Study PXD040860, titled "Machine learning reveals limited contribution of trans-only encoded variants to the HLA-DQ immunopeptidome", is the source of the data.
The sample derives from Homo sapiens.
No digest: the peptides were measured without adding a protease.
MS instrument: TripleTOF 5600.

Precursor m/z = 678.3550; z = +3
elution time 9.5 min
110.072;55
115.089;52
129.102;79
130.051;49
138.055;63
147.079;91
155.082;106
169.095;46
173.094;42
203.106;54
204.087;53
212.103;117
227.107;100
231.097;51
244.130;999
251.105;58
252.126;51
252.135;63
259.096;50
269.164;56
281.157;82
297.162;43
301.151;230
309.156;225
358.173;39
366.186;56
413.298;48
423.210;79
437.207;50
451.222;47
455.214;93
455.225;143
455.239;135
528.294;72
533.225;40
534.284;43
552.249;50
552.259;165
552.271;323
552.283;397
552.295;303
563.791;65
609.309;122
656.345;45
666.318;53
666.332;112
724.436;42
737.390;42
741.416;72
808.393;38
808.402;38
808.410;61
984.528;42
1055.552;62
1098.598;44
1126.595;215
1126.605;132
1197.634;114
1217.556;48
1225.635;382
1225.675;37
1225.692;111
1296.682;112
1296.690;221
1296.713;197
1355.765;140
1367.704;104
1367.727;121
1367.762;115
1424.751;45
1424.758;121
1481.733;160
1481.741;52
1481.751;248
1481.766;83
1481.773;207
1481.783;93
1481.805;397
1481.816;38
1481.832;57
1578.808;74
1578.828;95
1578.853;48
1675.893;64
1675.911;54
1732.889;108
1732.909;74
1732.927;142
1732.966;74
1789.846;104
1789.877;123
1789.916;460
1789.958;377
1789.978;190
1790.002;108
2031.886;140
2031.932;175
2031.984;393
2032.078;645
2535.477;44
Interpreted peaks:
147.079: y1
244.130: y2
301.151: y3
358.173: y4
455.225: y5
552.283: y6
609.309: y7
666.318: y8
808.393: y10
413.298: b3
984.528: b8
1055.552: b9
1126.595: b10
563.791: b10^2+
1225.635: b11
1296.690: b12
1367.727: b13
1424.751: b14
1481.773: b15
1578.828: b16
1675.893: b17
1732.889: b18
1789.916: b19
130.051: y1-NH3
227.107: y2-NH3
1098.598: a10
212.103: int. GGP
252.135: int. GPP
309.156: int. GGPP
Match: RKKPSEEEAAVAAGGPPGGPQ
Posterior probability: 0.99
Close rivals: none
Formula: C86H141N27O30; Error: +4.6 ppm; Bond coverage: 14 of 20; Protein match: Cytochrome b-245 light chain (CYBA, P13498); Residues: 164-184; Measured neutral mass: 2032.043 Da; Residues the ladder does not order: R1-K3, P4-E8